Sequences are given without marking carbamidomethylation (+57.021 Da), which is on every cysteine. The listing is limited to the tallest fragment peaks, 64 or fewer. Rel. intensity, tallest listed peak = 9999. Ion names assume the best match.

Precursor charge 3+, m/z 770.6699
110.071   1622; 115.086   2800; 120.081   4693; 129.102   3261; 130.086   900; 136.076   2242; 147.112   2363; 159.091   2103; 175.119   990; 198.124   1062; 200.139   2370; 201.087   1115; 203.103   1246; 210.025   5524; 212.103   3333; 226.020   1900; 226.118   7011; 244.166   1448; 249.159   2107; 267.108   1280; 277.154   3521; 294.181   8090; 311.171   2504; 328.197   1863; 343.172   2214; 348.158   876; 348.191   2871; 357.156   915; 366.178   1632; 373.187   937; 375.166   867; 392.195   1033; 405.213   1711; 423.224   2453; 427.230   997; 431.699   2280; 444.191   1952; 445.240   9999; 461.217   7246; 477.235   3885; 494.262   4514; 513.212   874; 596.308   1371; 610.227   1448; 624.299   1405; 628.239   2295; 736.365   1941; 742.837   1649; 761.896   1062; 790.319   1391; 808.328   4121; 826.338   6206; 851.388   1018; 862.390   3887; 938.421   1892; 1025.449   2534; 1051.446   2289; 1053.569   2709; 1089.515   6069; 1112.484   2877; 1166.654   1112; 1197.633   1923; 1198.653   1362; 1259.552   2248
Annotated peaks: 147.112: y1 +K; 348.191: y3 +SN; 445.240: y4 +P; 736.365: y6 +YQ; 851.388: y7 +D; 938.421: y8 +S; 1025.449: y9 +S; 1112.484: y10 +S; 1259.552: y11 +F; 742.837: y13++ +PQ; 267.108: b2 +EH; 366.178: b3 +V; 513.212: b4 +M[Oxidation]; 628.239: b5 +D; 826.338: b7 +PT; 1051.446: b9 +PQ; 129.102: y1-H2O; 130.086: y1-NH3; 427.230: y4-H2O; 610.227: b5-H2O; 808.328: b7-H2O; 373.187: int. PQF; 110.071: immonium H; 120.081: immonium F; 136.076: immonium Y
Best hit: EHVM[Oxidation]DPTPQFSSSDYQPSNK, near certain
Mods: oxidation on M4
Chemical formula: C98H144N26O37S
Monoisotopic mass: 2308.9906 Da
Bonds covered: 14 of 19
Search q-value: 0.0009
Observed mass: 2308.988 Da
Order taken from the database: E1-H2, P6-T7, P8-Q9, Y15-Q16, S18-N19

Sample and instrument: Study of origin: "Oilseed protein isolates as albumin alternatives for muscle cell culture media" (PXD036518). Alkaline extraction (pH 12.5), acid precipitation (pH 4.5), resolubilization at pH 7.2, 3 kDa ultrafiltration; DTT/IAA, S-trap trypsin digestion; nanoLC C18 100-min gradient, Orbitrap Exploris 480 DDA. Conditions of this sample: organism: Brassica napus; material: rapeseed protein isolate; extract: alkaline extraction, acid precipitation, soluble at pH 7.2, ultrafiltration 3 kDa. Digestion protease: trypsin. Fragmentation was carried out by HCD, with Orbitrap Exploris 480 as the instrument.